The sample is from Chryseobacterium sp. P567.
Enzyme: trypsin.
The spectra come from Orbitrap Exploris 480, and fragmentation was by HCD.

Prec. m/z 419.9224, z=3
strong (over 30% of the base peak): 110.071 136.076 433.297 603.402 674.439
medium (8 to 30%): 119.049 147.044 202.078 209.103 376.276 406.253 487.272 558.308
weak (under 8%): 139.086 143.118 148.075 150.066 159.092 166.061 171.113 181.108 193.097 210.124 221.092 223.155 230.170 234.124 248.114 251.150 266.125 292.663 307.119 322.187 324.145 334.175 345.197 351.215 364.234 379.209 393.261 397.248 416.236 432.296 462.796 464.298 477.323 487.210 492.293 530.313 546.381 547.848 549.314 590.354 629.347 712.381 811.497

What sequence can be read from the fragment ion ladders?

Precursor (3+) at m/z 419.9224: neutral mass 1256.745 Da.

y ions, from the C-terminus, starting at water plus a proton (19.018):
y1 376.276: +357.258 = K(+229.16)
y2 433.297: +57.021 = G
y3 546.381: +113.084 = L/I
y4 603.402: +57.021 = G
y5 674.439: +71.037 = A
y6 811.497: +137.058 = H
What remains between the final y ion and the whole peptide (MH+)? 446.26 = residues left unassigned

Stepping through the b ions from the N-terminus, beginning from a proton (1.007):
b2 221.092: +220.085 = possibly G + Y (order not shown)
b3 334.175: +113.083 = L/I
b ion 712.381: +378.206 = residues left unassigned
Going from the last b ion to the whole peptide (MH+ minus water): 527.36 = residues left unassigned

Given the precursor mass, the b ion at 334.175 and the y ion at 811.497 break bonds that are 113.09 apart: L/I

Sequence with mass gaps: <220.085>LLHAGLGK[TMT6plex]. Mass does not tell L from I, so L stands for either.

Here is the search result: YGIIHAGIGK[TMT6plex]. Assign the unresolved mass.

The gap of 220.085 is YG, calculated 220.085.
Calculated mass 1256.744 Da; observed 1256.745 Da.

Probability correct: 0.99
Assigned peaks: 136.076 -> immonium Y; 110.071 -> immonium H; 603.402 -> y(4)+; 674.439 -> y(5)+; 433.297 -> y(2)+; 406.253 -> y(6)++; 376.276 -> y(1)+; 209.103 -> int HA; 230.170 -> intact tag; 251.150 -> int IH; 811.497 -> y(6)+; 546.381 -> y(3)+; 221.092 -> b(2)+; 379.209 -> int IHAG; 181.108 -> int HA-CO; 547.848 -> y(9)++; 712.381 -> b(7)+; 143.118 -> int GI-CO; 364.234 -> int IIH; 266.125 -> int HAG; 193.097 -> a(2)+; 462.796 -> y(7)++; 223.155 -> int IH-CO; 322.187 -> int IHA; 334.175 -> b(3)+; 171.113 -> int GI; 292.663 -> b(5)++